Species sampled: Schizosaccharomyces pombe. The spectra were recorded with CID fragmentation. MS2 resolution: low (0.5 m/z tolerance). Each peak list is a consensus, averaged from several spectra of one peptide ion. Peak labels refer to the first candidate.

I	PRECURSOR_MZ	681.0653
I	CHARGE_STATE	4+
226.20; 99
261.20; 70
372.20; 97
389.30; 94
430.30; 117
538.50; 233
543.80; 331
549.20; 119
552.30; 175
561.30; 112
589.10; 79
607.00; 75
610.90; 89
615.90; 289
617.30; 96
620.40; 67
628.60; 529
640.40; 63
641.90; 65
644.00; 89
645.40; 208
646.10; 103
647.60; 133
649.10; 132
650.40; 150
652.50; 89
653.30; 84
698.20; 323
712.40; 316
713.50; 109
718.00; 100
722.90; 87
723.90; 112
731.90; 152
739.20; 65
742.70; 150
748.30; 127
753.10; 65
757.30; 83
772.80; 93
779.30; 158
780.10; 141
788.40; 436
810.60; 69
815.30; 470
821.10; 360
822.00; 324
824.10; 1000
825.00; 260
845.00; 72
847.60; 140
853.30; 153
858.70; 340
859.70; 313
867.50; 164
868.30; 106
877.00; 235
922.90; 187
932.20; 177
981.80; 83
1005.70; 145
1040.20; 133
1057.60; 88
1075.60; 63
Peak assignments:
- 261.20: y2
- 372.20: b3-NH3 or y3-NH3
- 389.30: y3 or b3
- 430.30: y6++
- 538.50: y8++
- 552.30: y4
- 646.10: b12++
- 698.20: b6
- 712.40: y5
- 713.50: y5 isotope
- 722.90: b14-H2O++
- 731.90: b14++
- 788.40: b15++
- 821.10: b22+++
- 824.10: b16++
- 858.70: b17-H2O++
- 867.50: b17++
- 932.20: b18++
- 1005.70: b19++
- 1075.60: y8
Candidates: {"IQFGHDPSVHTAATLASEM[Oxidation]C[Carbamidomethyl]YQNK": "99%"}
Chemical formula: C116H177N33O39S2
Protein: Probable proteasome subunit beta type-1 (pre3, O43063)
Location: 92-115
Organism: Schizosaccharomyces pombe